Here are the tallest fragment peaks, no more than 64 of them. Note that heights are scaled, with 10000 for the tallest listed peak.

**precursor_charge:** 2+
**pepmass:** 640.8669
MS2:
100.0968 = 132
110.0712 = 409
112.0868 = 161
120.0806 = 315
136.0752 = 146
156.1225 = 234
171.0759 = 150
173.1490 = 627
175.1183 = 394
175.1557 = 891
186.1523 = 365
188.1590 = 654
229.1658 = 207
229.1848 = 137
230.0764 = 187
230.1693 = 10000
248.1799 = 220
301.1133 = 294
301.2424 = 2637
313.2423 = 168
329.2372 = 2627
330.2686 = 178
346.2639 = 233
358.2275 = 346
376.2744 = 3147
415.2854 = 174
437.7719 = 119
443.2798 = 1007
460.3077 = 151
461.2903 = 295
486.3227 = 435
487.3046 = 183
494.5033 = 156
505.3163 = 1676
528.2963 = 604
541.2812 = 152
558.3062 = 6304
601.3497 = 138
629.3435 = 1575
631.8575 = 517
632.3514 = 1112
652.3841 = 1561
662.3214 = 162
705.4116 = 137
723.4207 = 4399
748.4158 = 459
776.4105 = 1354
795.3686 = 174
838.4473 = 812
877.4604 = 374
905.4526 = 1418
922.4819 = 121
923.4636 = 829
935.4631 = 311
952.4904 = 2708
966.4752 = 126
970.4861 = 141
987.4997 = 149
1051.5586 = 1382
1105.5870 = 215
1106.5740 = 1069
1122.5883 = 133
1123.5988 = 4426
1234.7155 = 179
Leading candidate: (+229.16)-VNDAFEK(+229.16) - firm
Formula: C52[13C]8H95N11[15N]2O17; Theoretical neutral mass: 1279.7178 Da; Matched intensity: 73%; Bonds covered: 6 of 6; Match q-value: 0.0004; Taxon: Nematostella vectensis; Residues whose order the peaks leave open: none
Peaks accounted for: 230.17: cleaved tag | 558.31: b3 | 723.42: y4 | 376.27: y1 | 952.49: y6 | 301.24: a1 | 329.24: b1 | 505.32: y2 | 629.34: b4 | 652.38: y3 | 905.45: b6 | 776.41: b5 | 632.35: parent-NH3(2+) | 443.28: b2 | 838.45: y5 | 631.86: parent-H2O(2+) | 748.42: a5 | 877.46: a6 | 120.08: immonium F | 935.46: y6-NH3 | 301.11: internal NDA | 230.08: internal ND | 487.30: y2-H2O | 415.29: a2 | 541.28: b3-NH3 | 601.35: a4 | 705.41: y4-H2O

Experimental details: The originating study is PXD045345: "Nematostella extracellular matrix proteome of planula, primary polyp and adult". Species: Nematostella vectensis. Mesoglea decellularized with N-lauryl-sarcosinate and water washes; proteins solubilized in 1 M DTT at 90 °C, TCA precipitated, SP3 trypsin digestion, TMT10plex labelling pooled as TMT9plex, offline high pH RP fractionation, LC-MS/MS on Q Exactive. Sample details: material: decellularized mesoglea (extracellular matrix). The protease used was trypsin. Recorded on Q Exactive.